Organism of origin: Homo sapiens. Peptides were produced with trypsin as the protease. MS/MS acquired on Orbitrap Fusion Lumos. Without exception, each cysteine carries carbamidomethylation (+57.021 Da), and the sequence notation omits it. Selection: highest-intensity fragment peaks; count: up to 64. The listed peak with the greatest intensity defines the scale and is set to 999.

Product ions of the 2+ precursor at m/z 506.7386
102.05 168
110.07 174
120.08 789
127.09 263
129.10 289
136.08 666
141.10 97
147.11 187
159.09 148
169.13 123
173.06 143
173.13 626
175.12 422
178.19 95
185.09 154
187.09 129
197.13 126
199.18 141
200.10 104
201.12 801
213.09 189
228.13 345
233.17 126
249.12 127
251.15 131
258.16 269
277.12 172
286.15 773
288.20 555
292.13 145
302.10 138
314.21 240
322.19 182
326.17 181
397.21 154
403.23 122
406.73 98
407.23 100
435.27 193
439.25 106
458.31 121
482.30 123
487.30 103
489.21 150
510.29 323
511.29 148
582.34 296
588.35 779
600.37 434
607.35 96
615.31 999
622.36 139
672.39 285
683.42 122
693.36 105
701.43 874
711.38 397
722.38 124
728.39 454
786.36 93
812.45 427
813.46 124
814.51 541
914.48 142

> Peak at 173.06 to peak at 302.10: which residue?
A residue mass of 129.04, that of glutamate (E), matches the observed gap of 129.04.

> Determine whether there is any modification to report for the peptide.
Negative.

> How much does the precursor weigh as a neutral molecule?
The value is 1011.463 Da, the product of (m/z − 1.00728) and 2.

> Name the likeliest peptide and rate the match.
DGEEFLFR
Reliability: secure

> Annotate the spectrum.
102.05 (immonium E), 120.08 (immonium F), 173.06 (b2), 175.12 (y1), 302.10 (b3), 322.19 (y2), 435.27 (y3), 582.34 (y4), 711.38 (y5)

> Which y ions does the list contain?
y1, y2, y3, y4 and y5.